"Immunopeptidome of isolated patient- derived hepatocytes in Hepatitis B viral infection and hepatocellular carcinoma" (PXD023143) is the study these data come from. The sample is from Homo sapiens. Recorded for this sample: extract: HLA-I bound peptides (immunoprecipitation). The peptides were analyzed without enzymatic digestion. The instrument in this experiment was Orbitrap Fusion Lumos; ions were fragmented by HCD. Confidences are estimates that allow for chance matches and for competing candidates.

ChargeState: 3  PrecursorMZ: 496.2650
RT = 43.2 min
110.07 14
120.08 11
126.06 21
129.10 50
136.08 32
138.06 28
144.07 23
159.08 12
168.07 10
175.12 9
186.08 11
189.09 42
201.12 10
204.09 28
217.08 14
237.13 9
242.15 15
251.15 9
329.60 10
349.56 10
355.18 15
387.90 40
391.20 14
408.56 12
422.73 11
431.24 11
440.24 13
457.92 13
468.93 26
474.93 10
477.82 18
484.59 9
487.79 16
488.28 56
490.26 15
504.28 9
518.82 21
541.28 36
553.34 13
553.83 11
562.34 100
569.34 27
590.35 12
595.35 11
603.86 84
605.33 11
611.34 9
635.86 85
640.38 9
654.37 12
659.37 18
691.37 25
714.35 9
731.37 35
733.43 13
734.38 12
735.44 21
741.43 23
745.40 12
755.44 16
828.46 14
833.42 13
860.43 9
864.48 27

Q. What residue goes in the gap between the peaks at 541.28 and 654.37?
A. The spacing comes out at 113.09. That corresponds to leucine or isoleucine (L/I), residue mass 113.08.

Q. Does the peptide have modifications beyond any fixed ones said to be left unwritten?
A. Yes. Modification list: oxidation on M3.

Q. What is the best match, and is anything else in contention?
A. DTM[Oxidation]SLRLLTHQR (very high, 99%)

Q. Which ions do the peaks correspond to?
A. {"110.07": "imm(H)", "175.12": "y1", "189.09": "a2", "217.08": "b2", "440.24": "y3", "457.92": "y11+++", "474.93": "precursor-CH4SO+++", "490.26": "precursor-H2O+++", "518.82": "y8++", "541.28": "y4", "553.34": "y9-H2O++", "553.83": "y9-NH3++", "562.34": "y9++", "603.86": "y10-CH4SO++", "635.86": "y10++", "654.37": "y5", "833.42": "b7"}